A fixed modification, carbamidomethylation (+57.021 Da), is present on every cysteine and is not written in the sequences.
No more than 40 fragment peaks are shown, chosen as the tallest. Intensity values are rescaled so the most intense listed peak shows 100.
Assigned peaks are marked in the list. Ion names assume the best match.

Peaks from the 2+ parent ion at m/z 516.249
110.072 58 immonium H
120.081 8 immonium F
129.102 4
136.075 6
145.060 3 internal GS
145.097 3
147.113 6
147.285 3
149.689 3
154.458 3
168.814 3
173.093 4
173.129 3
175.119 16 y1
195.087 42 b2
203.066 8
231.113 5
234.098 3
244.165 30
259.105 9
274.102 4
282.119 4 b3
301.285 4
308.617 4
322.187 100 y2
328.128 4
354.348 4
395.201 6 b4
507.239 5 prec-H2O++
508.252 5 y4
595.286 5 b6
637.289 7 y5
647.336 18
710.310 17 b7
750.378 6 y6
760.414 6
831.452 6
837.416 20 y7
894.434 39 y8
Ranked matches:
#1 HGSIEADFR	85%
#2 none of these	15%
Theoretical neutral mass: 1030.4832 Da; Explained intensity: 70%; Bond coverage: 8 of 8; Measured neutral mass: 1030.483 Da

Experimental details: This one is from Homo sapiens. Enzyme: trypsin. Fragmentation mode: HCD.